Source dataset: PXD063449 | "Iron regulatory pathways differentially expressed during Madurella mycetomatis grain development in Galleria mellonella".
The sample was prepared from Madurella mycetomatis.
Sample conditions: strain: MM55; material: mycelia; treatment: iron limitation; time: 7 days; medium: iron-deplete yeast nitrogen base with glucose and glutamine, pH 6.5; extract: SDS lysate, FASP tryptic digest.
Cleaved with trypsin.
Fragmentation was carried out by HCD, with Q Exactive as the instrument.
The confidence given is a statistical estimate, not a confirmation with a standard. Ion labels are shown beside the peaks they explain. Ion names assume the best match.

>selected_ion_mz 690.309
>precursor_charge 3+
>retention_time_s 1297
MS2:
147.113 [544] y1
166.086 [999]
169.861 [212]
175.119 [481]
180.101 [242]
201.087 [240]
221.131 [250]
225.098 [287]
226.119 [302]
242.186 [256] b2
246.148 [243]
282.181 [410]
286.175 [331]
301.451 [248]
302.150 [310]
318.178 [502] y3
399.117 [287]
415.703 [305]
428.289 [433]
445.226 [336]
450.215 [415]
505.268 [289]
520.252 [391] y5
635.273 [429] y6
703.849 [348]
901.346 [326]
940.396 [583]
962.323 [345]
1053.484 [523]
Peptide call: LKQGDDDEEEKFDAMGNK
Confidence in the match: probable, 90%
PTMs: none
Chemical formula: C85H133N23O35S
Explained intensity: 20%
Protein: Elongation factor 3 (MMYC01_209947, A0A175VSP3)
Residues the ladder does not order: L1-K2, Q3-F12, A14-M15, G16-N17